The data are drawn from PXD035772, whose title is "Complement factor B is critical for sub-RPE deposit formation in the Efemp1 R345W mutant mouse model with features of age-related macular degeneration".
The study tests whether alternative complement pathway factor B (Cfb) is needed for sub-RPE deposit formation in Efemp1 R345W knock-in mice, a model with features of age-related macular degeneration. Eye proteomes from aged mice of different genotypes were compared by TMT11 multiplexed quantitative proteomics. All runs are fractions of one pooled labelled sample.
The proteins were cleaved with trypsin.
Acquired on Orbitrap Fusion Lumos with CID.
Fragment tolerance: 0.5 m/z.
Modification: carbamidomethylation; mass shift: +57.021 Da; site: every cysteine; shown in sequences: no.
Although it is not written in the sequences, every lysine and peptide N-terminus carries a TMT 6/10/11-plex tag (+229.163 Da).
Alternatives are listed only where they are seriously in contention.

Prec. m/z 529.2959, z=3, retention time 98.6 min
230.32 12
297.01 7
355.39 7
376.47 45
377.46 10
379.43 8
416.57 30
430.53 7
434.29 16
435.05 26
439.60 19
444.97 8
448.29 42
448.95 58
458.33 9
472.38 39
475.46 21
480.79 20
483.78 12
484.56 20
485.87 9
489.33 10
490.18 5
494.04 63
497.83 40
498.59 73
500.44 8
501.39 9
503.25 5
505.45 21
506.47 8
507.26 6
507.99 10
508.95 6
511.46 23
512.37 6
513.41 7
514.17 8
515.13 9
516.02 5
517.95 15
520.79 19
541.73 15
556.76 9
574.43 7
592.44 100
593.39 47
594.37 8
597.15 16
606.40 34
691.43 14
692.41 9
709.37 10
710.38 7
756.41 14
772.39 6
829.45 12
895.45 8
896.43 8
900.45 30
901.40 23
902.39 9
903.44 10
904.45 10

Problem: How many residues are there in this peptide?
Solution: The peptide has 9 residues.

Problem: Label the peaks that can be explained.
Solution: 297.01 = y3^2, 355.39 = b4^2, 376.47 = y1, 377.46 = y1 M+1, 430.53 = y5-H2O^2, 439.60 = y5^2 or b5-H2O^2, 448.29 = b5^2, 497.83 = b6^2, 505.45 = y2, 506.47 = y2 M+1, 541.73 = b7^2, 574.43 = y3-H2O, 592.44 = y3, 593.39 = y3 M+1, 597.15 = b8-H2O^2, 691.43 = y4 or b4-H2O, 709.37 = b4, 895.45 = b5

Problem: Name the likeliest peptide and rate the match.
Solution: HINDWVSEK (prob. 0.99)

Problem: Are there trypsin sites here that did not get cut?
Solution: Missed sites: 0.

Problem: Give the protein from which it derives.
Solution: Serpin B8 (Serpinb8, O08800), residues 131 to 139.